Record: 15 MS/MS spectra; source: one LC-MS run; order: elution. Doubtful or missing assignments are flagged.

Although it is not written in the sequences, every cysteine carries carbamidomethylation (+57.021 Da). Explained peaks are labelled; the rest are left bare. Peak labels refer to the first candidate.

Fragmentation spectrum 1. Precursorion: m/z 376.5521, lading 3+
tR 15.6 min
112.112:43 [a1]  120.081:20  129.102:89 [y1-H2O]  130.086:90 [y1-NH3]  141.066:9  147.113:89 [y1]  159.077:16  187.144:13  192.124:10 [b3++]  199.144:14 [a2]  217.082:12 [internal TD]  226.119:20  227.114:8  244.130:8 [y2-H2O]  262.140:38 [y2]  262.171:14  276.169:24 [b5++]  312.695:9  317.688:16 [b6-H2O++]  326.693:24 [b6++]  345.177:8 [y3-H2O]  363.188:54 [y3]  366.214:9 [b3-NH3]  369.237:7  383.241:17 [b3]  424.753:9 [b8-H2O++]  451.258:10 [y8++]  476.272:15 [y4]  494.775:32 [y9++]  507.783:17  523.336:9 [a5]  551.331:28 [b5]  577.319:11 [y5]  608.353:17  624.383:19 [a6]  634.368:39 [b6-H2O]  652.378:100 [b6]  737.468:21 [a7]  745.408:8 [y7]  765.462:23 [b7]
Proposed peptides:
#1 [Delta:H(2)C(2)]-LSRPATITDK 0.85
Mods: an acetaldehyde adduct on the N-terminus; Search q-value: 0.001; From protein: Plasminogen (Plg, P20918); Order not fixed by the main ion series: P4-A5

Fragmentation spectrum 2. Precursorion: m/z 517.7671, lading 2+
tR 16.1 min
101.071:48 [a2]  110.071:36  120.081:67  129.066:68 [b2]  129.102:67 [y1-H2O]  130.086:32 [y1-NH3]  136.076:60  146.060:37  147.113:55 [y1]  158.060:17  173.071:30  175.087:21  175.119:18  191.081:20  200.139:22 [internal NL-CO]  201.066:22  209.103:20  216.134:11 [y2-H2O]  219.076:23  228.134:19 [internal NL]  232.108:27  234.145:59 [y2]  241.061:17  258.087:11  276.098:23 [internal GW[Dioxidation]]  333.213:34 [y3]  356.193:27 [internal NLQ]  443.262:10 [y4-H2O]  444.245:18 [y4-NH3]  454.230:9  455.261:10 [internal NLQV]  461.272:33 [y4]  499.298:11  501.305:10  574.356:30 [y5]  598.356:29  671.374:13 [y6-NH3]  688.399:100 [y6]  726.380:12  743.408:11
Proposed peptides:
#1 AGW[Dioxidation]NLQVSK 0.90
Mods: dioxidation on W3; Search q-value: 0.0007; From protein: CD5 antigen-like (Cd5l, Q9QWK4); Order not fixed by the main ion series: A1-G2

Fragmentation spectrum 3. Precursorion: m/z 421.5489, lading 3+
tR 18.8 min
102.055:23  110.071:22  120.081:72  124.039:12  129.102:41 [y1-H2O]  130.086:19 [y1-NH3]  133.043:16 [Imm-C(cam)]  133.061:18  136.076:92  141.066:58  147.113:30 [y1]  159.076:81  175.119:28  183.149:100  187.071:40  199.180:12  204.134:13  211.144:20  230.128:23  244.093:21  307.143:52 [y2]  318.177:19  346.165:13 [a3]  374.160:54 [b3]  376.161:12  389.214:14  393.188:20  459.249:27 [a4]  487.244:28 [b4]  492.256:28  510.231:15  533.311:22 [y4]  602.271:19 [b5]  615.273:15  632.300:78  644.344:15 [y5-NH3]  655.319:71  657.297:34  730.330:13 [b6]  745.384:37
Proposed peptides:
#1 RGCIN[Deamidated]QLLCK 0.98
Mods: deamidation on N5; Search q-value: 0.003; From protein: Selenoprotein P (Selenop, P70274); Order not fixed by the main ion series: R1-C3

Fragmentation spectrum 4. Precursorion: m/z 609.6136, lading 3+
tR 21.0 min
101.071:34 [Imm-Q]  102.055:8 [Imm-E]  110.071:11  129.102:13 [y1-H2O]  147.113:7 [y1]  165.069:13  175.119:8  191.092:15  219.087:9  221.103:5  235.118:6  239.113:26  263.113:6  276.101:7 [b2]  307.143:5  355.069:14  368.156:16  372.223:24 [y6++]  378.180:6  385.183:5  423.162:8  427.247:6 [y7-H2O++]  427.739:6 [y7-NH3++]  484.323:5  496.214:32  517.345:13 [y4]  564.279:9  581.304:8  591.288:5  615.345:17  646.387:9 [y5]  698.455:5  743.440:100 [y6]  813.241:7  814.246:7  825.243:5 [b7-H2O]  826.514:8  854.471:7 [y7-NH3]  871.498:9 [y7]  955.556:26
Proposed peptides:
#1 M[Oxidation]QQVEASLQPETLRK + an iron(III) ion in place of three protons (+52.911 Da) (site open) 0.40

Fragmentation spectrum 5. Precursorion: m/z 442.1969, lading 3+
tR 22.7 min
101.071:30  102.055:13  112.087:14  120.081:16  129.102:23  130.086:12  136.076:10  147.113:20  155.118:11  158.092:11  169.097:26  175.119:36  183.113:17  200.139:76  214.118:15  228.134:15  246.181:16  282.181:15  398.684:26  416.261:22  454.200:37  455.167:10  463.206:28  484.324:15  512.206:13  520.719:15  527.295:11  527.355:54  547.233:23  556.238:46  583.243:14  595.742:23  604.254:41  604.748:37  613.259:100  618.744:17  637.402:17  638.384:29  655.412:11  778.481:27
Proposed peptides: no reliable match

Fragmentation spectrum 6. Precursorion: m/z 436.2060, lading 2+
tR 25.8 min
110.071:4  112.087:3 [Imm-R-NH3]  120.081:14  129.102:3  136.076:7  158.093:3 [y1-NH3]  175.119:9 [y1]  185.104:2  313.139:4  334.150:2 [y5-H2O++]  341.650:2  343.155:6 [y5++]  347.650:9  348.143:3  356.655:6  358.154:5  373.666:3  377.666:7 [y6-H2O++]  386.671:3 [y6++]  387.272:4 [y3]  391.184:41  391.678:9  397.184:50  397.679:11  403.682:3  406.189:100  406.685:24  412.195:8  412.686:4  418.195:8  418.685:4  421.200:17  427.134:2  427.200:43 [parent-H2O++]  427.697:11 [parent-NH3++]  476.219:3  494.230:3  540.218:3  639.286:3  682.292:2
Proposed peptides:
#1 VSMELVR + a calcium ion in place of two protons (+37.947 Da) (site open) 0.50

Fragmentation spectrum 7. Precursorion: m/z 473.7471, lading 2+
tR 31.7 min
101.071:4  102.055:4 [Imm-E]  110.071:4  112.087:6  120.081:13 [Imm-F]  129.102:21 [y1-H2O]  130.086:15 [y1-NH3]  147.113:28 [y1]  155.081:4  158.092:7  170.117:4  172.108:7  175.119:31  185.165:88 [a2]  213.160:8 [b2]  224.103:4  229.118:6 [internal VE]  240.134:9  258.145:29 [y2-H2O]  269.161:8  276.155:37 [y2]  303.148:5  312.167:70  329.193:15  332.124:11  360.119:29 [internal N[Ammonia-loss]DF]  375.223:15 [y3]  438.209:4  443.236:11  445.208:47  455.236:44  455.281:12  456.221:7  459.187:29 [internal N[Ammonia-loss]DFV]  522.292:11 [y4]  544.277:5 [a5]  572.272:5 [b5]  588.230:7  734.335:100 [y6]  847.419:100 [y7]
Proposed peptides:
#1 VIN[Ammonia-loss]DFVEK 0.75

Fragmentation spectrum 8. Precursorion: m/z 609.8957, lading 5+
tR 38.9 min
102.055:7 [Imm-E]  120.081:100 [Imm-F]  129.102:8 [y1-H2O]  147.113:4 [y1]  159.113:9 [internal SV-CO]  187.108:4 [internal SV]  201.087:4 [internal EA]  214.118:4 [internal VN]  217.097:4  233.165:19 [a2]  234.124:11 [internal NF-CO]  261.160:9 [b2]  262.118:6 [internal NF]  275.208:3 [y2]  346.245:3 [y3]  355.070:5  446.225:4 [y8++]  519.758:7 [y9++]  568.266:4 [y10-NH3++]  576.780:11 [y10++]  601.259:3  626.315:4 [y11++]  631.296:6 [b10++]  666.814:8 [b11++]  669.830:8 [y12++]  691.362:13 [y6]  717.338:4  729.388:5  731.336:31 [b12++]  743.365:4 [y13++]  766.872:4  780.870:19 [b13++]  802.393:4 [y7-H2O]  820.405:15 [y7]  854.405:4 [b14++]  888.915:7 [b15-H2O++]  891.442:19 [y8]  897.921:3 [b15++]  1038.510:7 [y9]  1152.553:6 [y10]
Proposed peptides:
#1 FLEEAKN[Deamidated]HYQAEVFSVNFAESEEAKK 0.75
#2 FLEEAKNHYQ[Deamidated]AEVFSVNFAESEEAKK 0.15

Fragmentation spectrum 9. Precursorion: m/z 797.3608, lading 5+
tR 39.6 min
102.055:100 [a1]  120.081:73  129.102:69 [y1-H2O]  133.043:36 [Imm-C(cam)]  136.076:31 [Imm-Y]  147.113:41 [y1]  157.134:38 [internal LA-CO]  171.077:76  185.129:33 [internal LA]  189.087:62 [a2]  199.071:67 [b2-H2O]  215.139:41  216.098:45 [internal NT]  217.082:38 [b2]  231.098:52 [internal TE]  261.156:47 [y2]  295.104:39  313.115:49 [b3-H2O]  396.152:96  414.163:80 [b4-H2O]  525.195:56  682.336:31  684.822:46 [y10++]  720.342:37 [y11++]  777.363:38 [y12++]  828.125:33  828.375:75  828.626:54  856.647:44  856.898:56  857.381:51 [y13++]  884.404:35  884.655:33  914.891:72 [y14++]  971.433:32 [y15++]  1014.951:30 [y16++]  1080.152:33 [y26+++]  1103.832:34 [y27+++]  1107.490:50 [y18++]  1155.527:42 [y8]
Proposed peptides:
#1 ESNTELAEDCEIKHLGQSLDCNANVYM[Oxidation]RPW[Oxidation]ENK 0.25
#2 ESNTELAEDCEIKHLGQSLDCNANVYM[Oxidation]RP[Oxidation]WENK 0.10

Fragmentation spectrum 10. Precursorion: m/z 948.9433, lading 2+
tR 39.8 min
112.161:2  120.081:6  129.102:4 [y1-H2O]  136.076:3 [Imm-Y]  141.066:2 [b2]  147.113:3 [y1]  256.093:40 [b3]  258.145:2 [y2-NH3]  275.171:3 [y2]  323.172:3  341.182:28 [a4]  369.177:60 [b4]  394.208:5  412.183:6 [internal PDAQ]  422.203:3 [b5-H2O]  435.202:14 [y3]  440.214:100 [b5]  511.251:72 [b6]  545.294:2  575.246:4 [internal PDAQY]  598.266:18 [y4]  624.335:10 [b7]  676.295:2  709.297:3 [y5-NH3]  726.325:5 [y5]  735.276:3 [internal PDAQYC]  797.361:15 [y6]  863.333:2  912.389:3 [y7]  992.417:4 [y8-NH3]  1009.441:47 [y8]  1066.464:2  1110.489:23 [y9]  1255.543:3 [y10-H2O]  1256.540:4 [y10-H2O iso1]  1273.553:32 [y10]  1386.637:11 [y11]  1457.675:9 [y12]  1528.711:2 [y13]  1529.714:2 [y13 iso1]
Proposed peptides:
#1 [Delta:H(2)C(2)]-GGDLAAIYTPDAQYCQK 0.90
Mods: an acetaldehyde adduct on the N-terminus; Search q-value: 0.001; From protein: Plasma kallikrein (Klkb1, P26262); Order not fixed by the main ion series: G1-G2

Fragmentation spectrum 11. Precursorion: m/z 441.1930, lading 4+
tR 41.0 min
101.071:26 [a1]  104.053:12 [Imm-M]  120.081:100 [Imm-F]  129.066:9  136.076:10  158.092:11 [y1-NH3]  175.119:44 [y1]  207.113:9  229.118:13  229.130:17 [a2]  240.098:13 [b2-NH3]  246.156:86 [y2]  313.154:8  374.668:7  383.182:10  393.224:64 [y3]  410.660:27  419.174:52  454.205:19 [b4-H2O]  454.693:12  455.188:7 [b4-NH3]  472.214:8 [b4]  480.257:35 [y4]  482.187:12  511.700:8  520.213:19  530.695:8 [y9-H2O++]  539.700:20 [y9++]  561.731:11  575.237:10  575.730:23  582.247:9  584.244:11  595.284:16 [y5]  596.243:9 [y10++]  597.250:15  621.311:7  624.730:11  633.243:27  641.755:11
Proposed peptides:
#1 QQSQVLDAMQDSFAR plus a calcium ion in place of two protons (+37.947 Da), site not determined 0.90
From protein: Clusterin (Clu, Q06890)

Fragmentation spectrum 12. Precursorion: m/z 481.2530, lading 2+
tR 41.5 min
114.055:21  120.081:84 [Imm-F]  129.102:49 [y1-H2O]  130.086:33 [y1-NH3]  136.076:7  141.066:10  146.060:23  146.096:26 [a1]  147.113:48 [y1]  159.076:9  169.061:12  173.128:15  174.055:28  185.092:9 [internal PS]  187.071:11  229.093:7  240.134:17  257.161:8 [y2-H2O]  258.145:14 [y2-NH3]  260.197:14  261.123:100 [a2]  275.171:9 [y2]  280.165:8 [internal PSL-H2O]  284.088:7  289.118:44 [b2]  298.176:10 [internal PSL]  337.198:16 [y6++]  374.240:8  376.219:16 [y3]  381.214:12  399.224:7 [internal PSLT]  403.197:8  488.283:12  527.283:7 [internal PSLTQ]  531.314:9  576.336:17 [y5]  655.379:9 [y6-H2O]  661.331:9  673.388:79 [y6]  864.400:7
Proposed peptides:
#1 [Delta:H(2)C(2)]-FDPSLTQK 0.85
Mods: an acetaldehyde adduct on the N-terminus; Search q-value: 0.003; From protein: Alpha-2-antiplasmin (Serpinf2, Q61247); Order not fixed by the main ion series: F1-D2, S4-L5

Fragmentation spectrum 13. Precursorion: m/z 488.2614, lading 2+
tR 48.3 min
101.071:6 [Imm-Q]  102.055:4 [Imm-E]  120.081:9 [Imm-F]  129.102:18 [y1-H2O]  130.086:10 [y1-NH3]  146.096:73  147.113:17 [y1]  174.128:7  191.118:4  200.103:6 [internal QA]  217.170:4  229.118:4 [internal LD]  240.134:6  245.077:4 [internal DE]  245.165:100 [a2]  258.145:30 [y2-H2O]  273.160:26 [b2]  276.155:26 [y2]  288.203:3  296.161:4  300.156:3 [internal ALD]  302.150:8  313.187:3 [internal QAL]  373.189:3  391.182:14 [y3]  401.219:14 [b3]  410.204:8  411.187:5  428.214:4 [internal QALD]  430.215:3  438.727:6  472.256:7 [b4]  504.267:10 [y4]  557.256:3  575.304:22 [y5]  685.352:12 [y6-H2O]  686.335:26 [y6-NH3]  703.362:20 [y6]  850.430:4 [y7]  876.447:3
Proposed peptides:
#1 [Delta:H(2)C(2)]-VFQALDEK 0.80

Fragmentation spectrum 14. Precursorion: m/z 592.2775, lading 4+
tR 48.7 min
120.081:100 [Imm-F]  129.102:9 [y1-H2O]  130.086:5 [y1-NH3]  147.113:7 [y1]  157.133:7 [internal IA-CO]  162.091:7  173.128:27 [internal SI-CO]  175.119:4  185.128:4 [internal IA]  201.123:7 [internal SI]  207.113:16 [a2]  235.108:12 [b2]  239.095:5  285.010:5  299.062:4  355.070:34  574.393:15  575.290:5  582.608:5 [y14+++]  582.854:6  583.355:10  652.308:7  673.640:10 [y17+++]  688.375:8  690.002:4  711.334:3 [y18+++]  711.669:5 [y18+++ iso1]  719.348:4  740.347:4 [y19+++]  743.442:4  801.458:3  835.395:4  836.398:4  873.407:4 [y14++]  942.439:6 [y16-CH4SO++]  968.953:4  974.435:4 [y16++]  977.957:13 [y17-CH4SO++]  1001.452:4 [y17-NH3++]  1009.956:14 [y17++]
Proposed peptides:
#1 FSIASDYRLEEDVLPEM[Oxidation]GIK plus a calcium ion in place of two protons (+37.947 Da), site not determined 0.35

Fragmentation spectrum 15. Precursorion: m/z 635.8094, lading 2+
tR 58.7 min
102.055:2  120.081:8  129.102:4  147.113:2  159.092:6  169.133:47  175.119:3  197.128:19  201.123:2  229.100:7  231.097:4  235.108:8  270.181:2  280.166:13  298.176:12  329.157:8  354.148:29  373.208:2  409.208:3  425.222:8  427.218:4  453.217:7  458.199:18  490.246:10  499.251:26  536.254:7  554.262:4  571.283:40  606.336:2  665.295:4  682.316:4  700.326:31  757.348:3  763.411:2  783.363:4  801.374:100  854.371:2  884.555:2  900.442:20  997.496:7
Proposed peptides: no confident match

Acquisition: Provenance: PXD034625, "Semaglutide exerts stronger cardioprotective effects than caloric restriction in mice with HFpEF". Species: Mus musculus. Sample details: material: blood plasma. Peptides were produced with trypsin as the protease. Which fragmentation method? HCD.